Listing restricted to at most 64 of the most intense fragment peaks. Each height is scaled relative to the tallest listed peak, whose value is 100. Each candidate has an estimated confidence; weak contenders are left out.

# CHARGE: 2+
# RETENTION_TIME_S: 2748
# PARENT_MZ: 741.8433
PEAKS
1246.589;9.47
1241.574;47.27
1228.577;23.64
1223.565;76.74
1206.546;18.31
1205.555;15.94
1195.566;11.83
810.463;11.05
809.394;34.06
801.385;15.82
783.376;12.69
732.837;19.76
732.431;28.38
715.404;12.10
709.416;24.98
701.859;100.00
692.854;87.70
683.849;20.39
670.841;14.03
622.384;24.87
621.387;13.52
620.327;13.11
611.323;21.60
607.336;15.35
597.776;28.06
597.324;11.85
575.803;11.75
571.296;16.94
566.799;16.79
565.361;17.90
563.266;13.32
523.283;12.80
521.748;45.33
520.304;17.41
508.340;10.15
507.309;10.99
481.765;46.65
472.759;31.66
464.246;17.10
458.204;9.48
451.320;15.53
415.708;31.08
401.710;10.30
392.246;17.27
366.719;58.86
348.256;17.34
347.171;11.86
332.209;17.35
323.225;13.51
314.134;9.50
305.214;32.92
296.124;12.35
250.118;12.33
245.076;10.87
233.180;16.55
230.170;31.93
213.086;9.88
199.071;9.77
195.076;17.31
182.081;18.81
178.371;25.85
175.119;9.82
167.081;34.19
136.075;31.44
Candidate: (tmtpro)-TTRS(ph)PDTSAY 0.99
Theoretical neutral mass: 1481.6724 Da | Intensity explained: 25% | Bonds covered: 3 of 9 | Species: Mus musculus | Observed mass: 1481.672 Da | Termini: one end was not made by the enzyme | Stretches of unproven order: T1-T2, R3-D6, T7-A9
Fragment ions: 692.854 (precursor-98^2) | 521.748 (b6^2) | 305.214 (whole tag) | 472.759 (b6-98^2) | 136.075 (immonium Y) | 732.431 (b4-98) | 732.837 (precursor-18^2) | 182.081 (y1) | 566.799 (b8-98^2) | 563.266 (b7-18^2) | 523.283 (b7-98^2) | 296.124 (internal PDT-18) | 507.309 (b2) | 314.134 (internal PDT)

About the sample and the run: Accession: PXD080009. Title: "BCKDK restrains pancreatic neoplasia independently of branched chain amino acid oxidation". This one is from Mus musculus. Proteins were proteolysed with trypsin. The peptide ions were fragmented by HCD; the mass spectrometer was Orbitrap Fusion Lumos.